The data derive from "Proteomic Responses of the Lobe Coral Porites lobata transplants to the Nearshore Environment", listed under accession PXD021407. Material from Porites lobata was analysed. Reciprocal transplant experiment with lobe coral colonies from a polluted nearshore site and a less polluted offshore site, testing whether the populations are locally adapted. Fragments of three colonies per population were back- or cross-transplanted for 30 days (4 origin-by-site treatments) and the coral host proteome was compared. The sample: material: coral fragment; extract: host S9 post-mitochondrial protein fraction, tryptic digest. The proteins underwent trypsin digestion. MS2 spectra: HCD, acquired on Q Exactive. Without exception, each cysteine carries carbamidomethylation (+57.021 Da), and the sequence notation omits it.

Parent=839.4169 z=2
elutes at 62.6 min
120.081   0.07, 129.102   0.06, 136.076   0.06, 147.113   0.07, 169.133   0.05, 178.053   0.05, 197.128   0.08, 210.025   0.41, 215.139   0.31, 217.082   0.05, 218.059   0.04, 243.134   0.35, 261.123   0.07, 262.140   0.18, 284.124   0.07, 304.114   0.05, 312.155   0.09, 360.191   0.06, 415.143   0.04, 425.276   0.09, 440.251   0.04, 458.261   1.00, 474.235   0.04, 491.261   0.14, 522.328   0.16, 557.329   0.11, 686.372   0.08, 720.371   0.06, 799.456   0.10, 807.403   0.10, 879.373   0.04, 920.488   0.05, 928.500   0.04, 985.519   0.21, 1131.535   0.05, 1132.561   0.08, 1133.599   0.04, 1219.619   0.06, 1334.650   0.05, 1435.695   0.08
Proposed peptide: IETDSFGEIEVPVDK [0.99]
Modified residues: none
Chemical formula: C74H116N16O28
Share of listed intensity explained: 66%
Bonds covered: 11 of 14
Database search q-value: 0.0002
Protein: fumarate hydratase (PLOB_00008782, A0ABN8QRP1)
Species: Porites lobata
Measured neutral mass: 1676.819 Da
Order taken from the database: I1-E2, S5-F6, P12-V13
Labelled peaks: imm F = 120.081; y1-H2O = 129.102; y1 = 147.113; internal VP-CO = 169.133; internal VP = 197.128; a2 = 215.139; internal TD = 217.082; b2 = 243.134; y2 = 262.140; internal TDS = 304.114; internal PVD = 312.155; y4-H2O = 440.251; y4 = 458.261; y5 = 557.329; y6 = 686.372; y7 = 799.456; b8 = 879.373; y8 = 928.500; y9 = 985.519; y11 = 1219.619; y12 = 1334.650; y13 = 1435.695